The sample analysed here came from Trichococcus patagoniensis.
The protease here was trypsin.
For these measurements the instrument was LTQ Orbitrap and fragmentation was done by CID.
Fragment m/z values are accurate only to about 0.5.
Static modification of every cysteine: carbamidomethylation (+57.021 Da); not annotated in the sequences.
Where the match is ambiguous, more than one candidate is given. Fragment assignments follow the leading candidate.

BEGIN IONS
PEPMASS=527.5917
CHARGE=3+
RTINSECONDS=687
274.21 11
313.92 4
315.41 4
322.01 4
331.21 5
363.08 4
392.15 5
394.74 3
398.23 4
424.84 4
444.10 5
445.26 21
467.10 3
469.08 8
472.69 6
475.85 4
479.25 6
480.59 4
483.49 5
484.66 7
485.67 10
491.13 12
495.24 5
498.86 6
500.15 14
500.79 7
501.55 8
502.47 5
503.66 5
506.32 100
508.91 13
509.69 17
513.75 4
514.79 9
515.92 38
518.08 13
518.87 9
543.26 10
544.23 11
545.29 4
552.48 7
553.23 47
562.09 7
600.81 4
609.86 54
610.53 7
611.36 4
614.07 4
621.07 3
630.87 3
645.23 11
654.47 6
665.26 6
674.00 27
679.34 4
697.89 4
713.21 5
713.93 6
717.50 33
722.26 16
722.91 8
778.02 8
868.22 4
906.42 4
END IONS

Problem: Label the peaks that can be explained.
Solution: 274.21 y2 +VR; 394.74 y6++; 445.26 y7++ +T; 509.69 y8++ +E; 553.23 y9++ +S; 609.86 y10++ +L; 674.00 y11++ +Q; 717.50 y12++ +S; 363.08 b3 +M(ox)SQ; 544.23 y9-H2O++; 645.23 b11-H2O++

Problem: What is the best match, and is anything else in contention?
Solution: M(ox)SQLSETQKEEVR
Confidence in the match: confident, 99%

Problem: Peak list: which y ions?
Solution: y2, y6, y7, y8, y9, y10, y11 and y12.

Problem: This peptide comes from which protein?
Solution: Acetyltransferase (GNAT) family protein (C8U37_10623, A0A2T5IM43), residues 9 to 21.